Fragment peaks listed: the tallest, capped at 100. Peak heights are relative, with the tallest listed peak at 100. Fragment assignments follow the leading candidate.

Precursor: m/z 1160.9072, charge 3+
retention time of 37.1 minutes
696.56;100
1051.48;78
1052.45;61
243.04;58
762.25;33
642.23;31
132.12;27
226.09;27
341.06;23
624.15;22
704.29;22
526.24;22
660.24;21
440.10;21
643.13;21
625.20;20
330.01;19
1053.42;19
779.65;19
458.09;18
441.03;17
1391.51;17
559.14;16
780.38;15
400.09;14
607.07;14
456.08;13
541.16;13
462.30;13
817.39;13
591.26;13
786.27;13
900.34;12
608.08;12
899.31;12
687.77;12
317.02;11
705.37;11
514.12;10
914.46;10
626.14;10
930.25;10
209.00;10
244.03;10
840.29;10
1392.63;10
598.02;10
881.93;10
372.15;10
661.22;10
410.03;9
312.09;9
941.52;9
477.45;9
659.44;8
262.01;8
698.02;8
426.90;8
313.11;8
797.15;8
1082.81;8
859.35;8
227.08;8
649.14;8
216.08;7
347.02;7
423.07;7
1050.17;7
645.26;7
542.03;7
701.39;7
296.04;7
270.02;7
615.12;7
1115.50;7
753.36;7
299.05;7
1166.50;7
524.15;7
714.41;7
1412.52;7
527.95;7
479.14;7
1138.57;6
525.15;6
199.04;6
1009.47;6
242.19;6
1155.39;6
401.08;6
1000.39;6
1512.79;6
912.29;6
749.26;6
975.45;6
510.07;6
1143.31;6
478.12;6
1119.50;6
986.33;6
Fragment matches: [(696.56, "y13 2+"), (1051.48, "y9"), (1052.45, "y9 iso1"), (243.04, "b2"), (762.25, "y14 2+"), (704.29, "y6"), (526.24, "y9 2+"), (660.24, "b6"), (440.10, "b4-H2O"), (330.01, "b3"), (458.09, "b4"), (1391.51, "y13"), (559.14, "b5"), (541.16, "b5-H2O"), (462.30, "y4"), (817.39, "y7"), (591.26, "y5"), (705.37, "y6 iso1"), (914.46, "b18-H2O 2+"), (840.29, "b8-H2O"), (1392.63, "y13 iso1"), (661.22, "b6 iso1"), (312.09, "b3-H2O"), (262.01, "y2"), (1082.81, "y20 2+"), (296.04, "y5 2+"), (1115.50, "b11"), (1166.50, "y10"), (1009.47, "y19-H2O 2+"), (1000.39, "b10"), (912.29, "b9-NH3")]
Best match: NQSQTTPTAADMAQLSSLLMPGADPHLLESLSR (0.99)
PTMs: none | Molecular formula: C146H242N42O52S2 | Mass error: -0.8 ppm | Intensity explained: 47% | Bonds covered: 17 of 32 | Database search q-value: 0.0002 | Neutral mass: 3479.700 Da

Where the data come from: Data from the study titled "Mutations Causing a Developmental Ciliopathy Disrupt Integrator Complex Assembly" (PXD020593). Species listed for the study: Drosophila melanogaster and Homo sapiens. The peptides come from proteins digested with trypsin. The instrument was Orbitrap Fusion. Fragment masses are of low resolution, good to about 0.5 m/z.